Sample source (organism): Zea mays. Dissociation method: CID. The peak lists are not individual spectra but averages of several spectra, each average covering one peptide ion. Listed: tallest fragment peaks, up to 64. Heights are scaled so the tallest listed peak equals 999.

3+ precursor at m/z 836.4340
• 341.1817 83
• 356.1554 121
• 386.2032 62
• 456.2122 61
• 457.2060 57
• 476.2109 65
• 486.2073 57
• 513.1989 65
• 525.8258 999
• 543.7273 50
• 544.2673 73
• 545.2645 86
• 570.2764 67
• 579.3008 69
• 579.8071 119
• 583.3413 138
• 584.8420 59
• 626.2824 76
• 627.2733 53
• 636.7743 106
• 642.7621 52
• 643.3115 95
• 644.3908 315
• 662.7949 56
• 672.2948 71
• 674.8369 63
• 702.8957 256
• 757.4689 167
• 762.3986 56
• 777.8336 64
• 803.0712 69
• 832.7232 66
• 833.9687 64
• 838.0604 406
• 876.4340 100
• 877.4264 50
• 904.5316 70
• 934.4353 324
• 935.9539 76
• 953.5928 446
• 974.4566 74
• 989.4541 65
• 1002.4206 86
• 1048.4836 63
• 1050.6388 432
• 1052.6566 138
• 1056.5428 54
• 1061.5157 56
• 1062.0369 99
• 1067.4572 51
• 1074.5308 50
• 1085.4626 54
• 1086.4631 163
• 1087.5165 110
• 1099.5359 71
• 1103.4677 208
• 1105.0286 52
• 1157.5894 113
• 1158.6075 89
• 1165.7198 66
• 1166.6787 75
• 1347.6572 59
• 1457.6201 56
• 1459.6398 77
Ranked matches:
  ASINPSSTDETPAADPPVIPSISIK (confidence 90%)
Modified residues: none; Formula: C109H179N27O40; Theoretical neutral mass: 2506.2803 Da; Bonds covered: 9 of 24
Peaks accounted for:
m/z 644.39: y6
m/z 757.47: y7
m/z 953.59: y9
m/z 1050.64: y10
m/z 525.83: y10++
m/z 583.34: y11++
m/z 702.90: y14++
m/z 1061.52: y21++
m/z 386.20: b4
m/z 570.28: b6
m/z 1002.42: b10
m/z 1103.47: b11
m/z 1457.62: b15
m/z 1085.46: b11-H2O
m/z 1086.46: b11-NH3
m/z 341.18: int. TPAA